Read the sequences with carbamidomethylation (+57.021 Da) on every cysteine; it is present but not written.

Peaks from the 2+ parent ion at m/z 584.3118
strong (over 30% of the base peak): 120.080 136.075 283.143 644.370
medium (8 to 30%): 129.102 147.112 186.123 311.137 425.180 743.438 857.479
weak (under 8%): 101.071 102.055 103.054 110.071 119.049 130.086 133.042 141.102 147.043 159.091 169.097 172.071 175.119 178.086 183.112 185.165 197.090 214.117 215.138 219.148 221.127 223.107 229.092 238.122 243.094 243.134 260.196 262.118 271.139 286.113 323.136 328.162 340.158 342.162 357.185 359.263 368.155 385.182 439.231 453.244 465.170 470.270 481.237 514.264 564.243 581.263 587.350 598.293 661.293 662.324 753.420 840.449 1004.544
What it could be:
1. YFNVGGGNVLK (0.99)
Modified residues: none | Calculated mass: 1166.6084 Da | Precursor mass error: +0.5 ppm | Cleavages seen: 8 of 10 | Observed mass: 1166.609 Da
Assigned peaks:
  120.080 F immonium
  129.102 y1-H2O+
  130.086 y1-NH3+
  136.075 Y immonium
  147.112 y1+
  172.071 internal GN
  186.123 internal NV-CO
  214.117 internal NV
  229.092 internal GGN
  260.196 y2+
  262.118 internal FN
  271.139 internal NVG
  283.143 a2+
  286.113 internal GGGN
  311.137 b2+
  328.162 internal NVGG
  359.263 y3+
  425.180 b3+
  564.243 b5-NH3+
  581.263 b5+
  587.350 y6+
  644.370 y7+
  743.438 y8+
  840.449 y9-NH3+
  857.479 y9+
  1004.544 y10+

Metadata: Cleaved with trypsin. The mass spectrometer was Q Exactive. Fragments with a clear isotope pattern were recalculated as singly charged ions.